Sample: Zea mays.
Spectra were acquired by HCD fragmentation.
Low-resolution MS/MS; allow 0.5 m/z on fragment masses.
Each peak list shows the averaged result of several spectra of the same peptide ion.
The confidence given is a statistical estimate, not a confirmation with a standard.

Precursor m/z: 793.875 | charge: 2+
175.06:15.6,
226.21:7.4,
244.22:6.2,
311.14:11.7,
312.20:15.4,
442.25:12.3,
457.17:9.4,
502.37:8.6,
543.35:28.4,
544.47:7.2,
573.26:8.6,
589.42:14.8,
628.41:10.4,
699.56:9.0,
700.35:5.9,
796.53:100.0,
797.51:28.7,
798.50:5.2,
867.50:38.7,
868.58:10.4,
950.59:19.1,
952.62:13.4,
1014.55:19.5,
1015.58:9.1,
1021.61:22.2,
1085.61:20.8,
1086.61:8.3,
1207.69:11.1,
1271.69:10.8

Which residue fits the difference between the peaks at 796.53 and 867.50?
The match is alanine (A): gap 70.97, residue mass 71.04.

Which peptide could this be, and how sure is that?
1) WEWAM[+15.9949]APGVSPSPR 0.99

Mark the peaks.
175.06  y1
502.37  b3
543.35  y5
544.47  y5 13C
573.26  b4
699.56  y7
796.53  y8
797.51  y8 13C
867.50  y9
868.58  y9 13C
1014.55  y10
1015.58  y10 13C
1085.61  y11
1086.61  y11 13C
1271.69  y12

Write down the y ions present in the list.
y1, y5, y7, y8, y9, y10, y11 and y12.

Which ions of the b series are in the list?
b3 and b4.

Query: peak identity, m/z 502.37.
The peak at m/z 502.37 is assigned to b3, which represents the first 3 residues (WEW), charge 1+.